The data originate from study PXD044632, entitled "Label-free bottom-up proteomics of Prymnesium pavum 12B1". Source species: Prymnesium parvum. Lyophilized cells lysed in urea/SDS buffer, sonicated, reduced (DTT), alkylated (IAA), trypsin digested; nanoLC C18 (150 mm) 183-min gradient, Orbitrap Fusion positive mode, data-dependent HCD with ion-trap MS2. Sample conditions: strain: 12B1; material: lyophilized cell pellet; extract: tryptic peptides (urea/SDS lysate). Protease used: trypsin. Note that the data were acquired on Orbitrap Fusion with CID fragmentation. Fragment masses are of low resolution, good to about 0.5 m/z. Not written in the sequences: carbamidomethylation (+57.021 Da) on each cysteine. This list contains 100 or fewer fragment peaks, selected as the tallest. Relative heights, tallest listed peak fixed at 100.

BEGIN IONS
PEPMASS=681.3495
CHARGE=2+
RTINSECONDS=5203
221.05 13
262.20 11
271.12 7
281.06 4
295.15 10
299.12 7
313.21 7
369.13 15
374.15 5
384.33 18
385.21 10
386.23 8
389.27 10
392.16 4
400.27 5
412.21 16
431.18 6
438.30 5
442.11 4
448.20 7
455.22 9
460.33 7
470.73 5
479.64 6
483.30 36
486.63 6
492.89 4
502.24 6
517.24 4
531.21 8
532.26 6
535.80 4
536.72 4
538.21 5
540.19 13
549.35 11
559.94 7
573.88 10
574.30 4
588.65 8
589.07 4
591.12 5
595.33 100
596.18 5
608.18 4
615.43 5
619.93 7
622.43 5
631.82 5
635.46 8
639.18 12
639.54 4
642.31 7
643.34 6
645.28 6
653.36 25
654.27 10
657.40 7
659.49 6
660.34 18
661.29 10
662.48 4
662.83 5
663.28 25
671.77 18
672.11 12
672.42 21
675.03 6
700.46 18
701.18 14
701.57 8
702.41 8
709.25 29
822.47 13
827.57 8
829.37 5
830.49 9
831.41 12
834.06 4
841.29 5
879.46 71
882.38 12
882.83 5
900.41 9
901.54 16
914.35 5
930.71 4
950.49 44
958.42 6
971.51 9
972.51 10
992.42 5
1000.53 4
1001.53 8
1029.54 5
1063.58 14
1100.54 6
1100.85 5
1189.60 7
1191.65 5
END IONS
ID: VAGALAGLCTWSR
Assignment confidence: secure, 99%
Chemical formula: C59H96N18O17S
Error: -5.7 ppm
Matched intensity: 35%
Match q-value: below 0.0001
Neutral mass: 1360.684 Da
Order not fixed by the main ion series: G3-A4, S12-R13
Peak annotations: 262.20 y2, 448.20 y3, 549.35 y4, 709.25 y5, 822.47 y6, 879.46 y7, 950.49 y8, 1063.58 y9, 1191.65 y11, 631.82 y12^2, 299.12 b4, 412.21 b5, 483.30 b6, 540.19 b7, 653.36 b8, 1100.54 b11, 635.46 b8-18, 271.12 a4, 384.33 a5, 672.42 prec-18^2, 654.27 b8 13C